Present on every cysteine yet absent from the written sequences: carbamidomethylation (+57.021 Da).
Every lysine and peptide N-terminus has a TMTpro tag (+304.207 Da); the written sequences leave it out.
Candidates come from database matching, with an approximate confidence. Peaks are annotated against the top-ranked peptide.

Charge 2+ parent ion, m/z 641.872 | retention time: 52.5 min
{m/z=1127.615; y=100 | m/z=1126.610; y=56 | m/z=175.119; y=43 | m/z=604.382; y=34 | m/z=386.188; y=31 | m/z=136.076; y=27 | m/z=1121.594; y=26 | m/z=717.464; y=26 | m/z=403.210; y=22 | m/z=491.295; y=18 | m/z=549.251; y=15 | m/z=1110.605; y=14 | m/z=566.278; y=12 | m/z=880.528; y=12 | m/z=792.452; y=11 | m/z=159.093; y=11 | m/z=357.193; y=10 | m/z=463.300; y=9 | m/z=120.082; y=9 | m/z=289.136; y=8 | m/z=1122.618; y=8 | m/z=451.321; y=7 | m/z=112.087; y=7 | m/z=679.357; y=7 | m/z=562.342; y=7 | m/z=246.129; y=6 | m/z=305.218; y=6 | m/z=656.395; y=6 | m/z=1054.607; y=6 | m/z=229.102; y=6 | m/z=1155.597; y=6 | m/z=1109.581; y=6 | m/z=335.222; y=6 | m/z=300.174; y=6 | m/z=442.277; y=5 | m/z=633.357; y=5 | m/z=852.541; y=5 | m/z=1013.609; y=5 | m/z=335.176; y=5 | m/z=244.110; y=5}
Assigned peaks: 112.087 [immonium R-17], 136.076 [immonium Y], 159.093 [immonium W], 175.119 [y1], 229.102 [int PM], 289.136 [y2-17], 305.218 [whole tag], 386.188 [y3-17], 403.210 [y3], 463.300 [a1], 491.295 [b1], 549.251 [y4-17], 566.278 [y4], 604.382 [b2], 633.357 [precursor-17^2+], 679.357 [y5], 717.464 [b3], 792.452 [y6], 880.528 [b4]
Interpretation: WLLYPMR (almost certain, 98%)
PTMs: only the fixed ones | Calculated mass: 1281.7228 Da | Matched intensity: 51% | Precursor neutral mass: 1281.729 Da

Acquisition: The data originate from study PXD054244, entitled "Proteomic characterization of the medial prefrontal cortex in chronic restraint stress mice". Sample: Mus musculus. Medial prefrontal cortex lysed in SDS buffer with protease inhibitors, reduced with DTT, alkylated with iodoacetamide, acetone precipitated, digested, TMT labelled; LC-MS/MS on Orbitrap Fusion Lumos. Recorded for this sample: material: medial prefrontal cortex. The proteins had been digested by trypsin. Which instrument? Orbitrap Fusion Lumos.